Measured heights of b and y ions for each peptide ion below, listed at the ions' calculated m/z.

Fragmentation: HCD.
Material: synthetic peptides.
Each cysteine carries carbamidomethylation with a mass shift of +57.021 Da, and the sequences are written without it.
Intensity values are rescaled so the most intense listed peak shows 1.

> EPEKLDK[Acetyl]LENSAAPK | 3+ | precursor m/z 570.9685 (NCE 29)
```text
147.113  0.070 y1;
244.166  0.810 y2;
294.161  0.030 y6++;
315.203  0.210 y3;
386.240  0.140 y4;
415.224  0.030 y8++;
473.272  0.270 y5;
500.277  0.050 y9++;
587.315  0.750 y6;
678.380  0.130 y12++;
716.357  1.000 y7;
742.901  0.060 y13++;
791.428  0.020 y14++;
829.441  0.310 y8;
999.547  0.020 y9
```

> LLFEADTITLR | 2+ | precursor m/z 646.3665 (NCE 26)
```text
175.119  0.040 y1;
227.175  0.710 b2;
288.203  0.030 y2;
374.244  0.150 b3;
389.251  0.130 y3;
502.335  0.080 y4;
503.286  0.110 b4;
533.282  0.610 y9++;
574.324  0.040 b5;
589.824  0.090 y10++;
603.382  0.160 y5;
689.350  0.020 b6;
718.409  0.350 y6;
789.446  0.680 y7;
918.489  0.510 y8;
1065.557  1.000 y9;
1178.642  0.050 y10
```

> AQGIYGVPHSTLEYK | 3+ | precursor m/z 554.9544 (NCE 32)
```text
147.113  0.090 y1;
200.103  0.350 b2;
257.124  0.190 b3;
310.176  0.260 y2;
370.208  0.010 b4;
439.219  0.100 y3;
487.751  0.610 y8++;
537.285  0.050 y9++;
552.303  0.030 y4;
565.796  0.090 y10++;
647.327  0.260 y11++;
653.350  0.050 y5;
703.869  0.020 y12++;
732.380  0.090 y13++;
740.383  0.200 y6;
877.441  0.100 y7;
974.494  1.000 y8;
1073.563  0.030 y9;
1130.584  0.110 y10;
1293.647  0.070 y11
```